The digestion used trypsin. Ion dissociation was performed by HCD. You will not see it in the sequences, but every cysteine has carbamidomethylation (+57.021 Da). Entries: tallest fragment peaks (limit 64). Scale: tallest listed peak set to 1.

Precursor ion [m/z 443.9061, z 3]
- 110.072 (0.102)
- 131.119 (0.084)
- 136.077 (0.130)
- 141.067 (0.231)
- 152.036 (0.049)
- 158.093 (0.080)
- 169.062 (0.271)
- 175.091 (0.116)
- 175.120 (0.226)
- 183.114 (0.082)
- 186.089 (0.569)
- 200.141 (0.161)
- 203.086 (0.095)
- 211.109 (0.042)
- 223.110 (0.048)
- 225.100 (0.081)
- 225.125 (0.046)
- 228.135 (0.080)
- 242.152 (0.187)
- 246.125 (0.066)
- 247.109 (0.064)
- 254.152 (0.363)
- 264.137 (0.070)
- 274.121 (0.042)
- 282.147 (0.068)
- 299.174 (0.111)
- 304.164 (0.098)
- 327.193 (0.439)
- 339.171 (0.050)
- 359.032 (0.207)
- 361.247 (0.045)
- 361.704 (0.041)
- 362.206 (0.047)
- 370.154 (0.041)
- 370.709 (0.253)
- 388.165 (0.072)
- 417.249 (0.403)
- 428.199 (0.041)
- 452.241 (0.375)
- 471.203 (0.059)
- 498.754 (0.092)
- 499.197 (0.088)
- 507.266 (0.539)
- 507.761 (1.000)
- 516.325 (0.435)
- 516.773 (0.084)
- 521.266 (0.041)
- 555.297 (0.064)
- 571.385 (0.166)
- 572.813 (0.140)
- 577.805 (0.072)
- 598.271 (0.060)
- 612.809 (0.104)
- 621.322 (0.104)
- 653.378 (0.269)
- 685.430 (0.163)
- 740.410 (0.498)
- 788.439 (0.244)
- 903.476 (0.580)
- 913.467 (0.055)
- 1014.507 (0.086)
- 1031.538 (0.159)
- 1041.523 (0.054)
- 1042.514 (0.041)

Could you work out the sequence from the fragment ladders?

The precursor at m/z 443.9061 with charge 3+ has a neutral mass of 1328.696 Da.

The y ladder begins at 19.018 (water plus a proton) and is read from the C-terminus:
y1 175.120: +156.102 = R
y2 304.164: +129.044 = E
y3 417.249: +113.085 = L/I
y5 653.378: +236.129 = maybe H + V; order not shown
y6 740.410: +87.032 = S
y7 903.476: +163.066 = Y
y8 1031.538: +128.062 = Q
MH+ - last y ion: 298.17 = an unread stretch

b series, read from the N-terminus, starting from a proton (1.007):
b2 186.089: +185.082 = maybe A + N, or G + Q; order not shown
b3 299.174: +113.085 = L/I
b? 913.467: +614.293 = an unread stretch
Beyond the last b ion, up to the whole peptide (MH+, less water): 398.23 = an unread stretch

Sequence with mass gaps: <gap 185.082>LQYS<gap 236.129>LER. L stands for leucine or isoleucine, which have the same mass.

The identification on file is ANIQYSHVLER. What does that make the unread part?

185.082 Da is AN, whose residues add up to 185.080.
236.129 Da is HV, whose residues add up to 236.127.
Total: 1328.684 Da calculated, 1328.696 Da from the precursor.

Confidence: 99%
Peak labels: 175.120 y1 | 304.164 y2 | 417.249 y3 | 653.378 y5 | 327.193 y5(2+) | 740.410 y6 | 370.709 y6(2+) | 903.476 y7 | 452.241 y7(2+) | 1031.538 y8 | 572.813 y9(2+) | 186.089 b2 | 299.174 b3 | 913.467 b8 | 361.704 y6-18(2+) | 1014.507 y8-17 | 507.266 y8-18(2+) | 507.761 y8-17(2+) | 621.322 y10-17(2+) | 169.062 b2-17 | 282.147 b3-17 | 158.093 a2 | 200.141 internal-NI-28 | 225.100 internal-SH | 228.135 internal-NI | 242.152 internal-IQ | 370.154 internal-YSH-18 | 388.165 internal-YSH | 110.072 immonium H | 136.077 immonium Y